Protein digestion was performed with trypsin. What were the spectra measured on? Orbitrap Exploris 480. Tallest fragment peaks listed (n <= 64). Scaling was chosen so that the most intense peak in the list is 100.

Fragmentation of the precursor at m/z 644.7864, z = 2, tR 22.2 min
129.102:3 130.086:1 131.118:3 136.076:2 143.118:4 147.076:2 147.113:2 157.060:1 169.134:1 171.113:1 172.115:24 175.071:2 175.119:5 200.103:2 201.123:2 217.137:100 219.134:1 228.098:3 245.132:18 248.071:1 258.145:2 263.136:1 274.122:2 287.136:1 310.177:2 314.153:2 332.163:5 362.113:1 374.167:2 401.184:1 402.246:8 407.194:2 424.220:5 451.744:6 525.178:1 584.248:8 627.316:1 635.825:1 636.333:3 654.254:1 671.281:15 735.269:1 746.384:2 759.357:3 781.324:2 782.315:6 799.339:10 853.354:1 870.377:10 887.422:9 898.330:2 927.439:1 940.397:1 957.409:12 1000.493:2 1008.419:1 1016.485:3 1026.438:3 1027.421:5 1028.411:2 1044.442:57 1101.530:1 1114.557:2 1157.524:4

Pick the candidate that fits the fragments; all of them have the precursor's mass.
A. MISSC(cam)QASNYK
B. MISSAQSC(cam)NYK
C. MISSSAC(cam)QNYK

Answer: B, MISSAQSC(cam)NYK. Ion types: b and y; matched: 9 for A, 12 for B and 9 for C.

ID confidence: 0.99
Assignments:
  217.137 a2
  1044.442 y9
  245.132 b2
  671.281 y5
  957.409 y8
  870.377 y7
  799.339 y6
  584.248 y4
  782.315 y6-NH3
  424.220 y3
  332.163 b3
  1027.421 y9-NH3
  1157.524 y10
  1026.438 y9-H2O
  129.102 y1-H2O
  147.113 y1
  175.071 int. SS
  310.177 y2
  781.324 y6-H2O
  314.153 b3-H2O
  136.076 imm. Y
  374.167 int. SSAQ
  407.194 y3-NH3
  147.076 int. SS-CO
  200.103 int. AQ
  201.123 int. IS
  654.254 y5-NH3
  853.354 y7-NH3
  401.184 b4-H2O
  157.060 int. SS-H2O
  287.136 int. SAQ
  362.113 int. SC(cam)N
  130.086 y1-NH3
  248.071 int. SC(cam)
  525.178 int. SC(cam)NY